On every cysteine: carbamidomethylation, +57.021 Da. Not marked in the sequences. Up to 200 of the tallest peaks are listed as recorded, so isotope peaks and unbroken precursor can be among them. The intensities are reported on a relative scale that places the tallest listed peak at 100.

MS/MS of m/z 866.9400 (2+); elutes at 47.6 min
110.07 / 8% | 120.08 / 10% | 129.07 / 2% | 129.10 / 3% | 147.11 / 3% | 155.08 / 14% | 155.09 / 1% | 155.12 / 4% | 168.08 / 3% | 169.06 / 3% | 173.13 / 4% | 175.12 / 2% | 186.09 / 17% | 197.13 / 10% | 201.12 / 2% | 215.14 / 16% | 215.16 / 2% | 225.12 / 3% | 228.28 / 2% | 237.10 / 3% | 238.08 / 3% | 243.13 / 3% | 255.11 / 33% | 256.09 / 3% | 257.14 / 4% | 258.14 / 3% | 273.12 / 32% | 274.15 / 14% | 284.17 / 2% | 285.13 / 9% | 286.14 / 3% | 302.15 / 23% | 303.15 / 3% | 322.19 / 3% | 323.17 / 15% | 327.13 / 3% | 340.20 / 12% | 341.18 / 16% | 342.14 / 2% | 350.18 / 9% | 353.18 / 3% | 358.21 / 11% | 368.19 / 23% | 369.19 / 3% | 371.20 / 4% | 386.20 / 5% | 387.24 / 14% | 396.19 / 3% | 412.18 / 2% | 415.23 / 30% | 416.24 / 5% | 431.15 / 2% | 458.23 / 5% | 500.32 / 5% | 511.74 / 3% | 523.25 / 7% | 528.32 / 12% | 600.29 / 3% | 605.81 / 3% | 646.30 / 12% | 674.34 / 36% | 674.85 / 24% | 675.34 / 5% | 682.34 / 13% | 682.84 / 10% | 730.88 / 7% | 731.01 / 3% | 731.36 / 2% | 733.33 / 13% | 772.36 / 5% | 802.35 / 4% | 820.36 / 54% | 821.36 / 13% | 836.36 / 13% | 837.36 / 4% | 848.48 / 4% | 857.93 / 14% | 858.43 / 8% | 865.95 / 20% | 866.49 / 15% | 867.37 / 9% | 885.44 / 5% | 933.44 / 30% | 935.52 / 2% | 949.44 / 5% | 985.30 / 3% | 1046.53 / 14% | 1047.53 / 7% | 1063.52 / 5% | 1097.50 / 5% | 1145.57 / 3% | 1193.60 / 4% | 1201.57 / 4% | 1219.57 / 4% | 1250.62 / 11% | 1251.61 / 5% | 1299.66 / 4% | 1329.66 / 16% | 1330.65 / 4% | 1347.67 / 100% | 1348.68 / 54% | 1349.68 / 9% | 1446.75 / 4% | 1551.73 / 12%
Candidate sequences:
  QGSIPGFLISSGMSSHK (prob. 0.99)
Elemental formula: C75H121N21O24S; Monoisotopic mass: 1731.8614 Da; Precursor error: +2.3 ppm; Intensity explained: 68%; Bonds covered: 14 of 16; Observed mass: 1731.865 Da; Order taken from the database: Q1-G2, G12-M13
Peak identities: 1347.67 y13, 1348.68 y13 M+1, 820.36 y8, 674.34 y13 2+, 255.11 b3-H2O, 273.12 b3, 415.23 int(IPGF), 933.44 y9, 674.85 y13 2+ M+1, 368.19 b4-H2O, 302.15 int(PGF), 186.09 b2, 1329.66 y13-H2O, 1046.53 y10, 857.93 parent-H2O 2+, 155.08 int(PG), 733.33 y7, 821.36 y8 M+1, 528.32 int(PGFLI), 646.30 y6, 1250.62 y12, 358.21 a4, 120.08 imm(F), 1349.68 y13 M+2, 858.43 parent-H2O 2+ M+1, 110.07 imm(H), 730.88 y14 2+, 1047.53 y10 M+1, 523.25 b6-NH3, 458.23 y4, 416.24 int(IPGF) M+1, 386.20 b4, 1251.61 y12 M+1, 1193.60 y11, 371.20 y3, 802.35 y8-H2O, 1330.65 y13-NH3, 173.13 int(SI-CO), 168.08 b2-H2O, 147.11 y1, 258.14 int(GSI), 169.06 b2-NH3, 129.10 y1-H2O, 256.09 b3-NH3, 303.15 int(PGF) M+1, 284.17 y2, 201.12 int(SI)

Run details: The biological source of the sample is Homo sapiens. The experiment used HCD for fragmentation.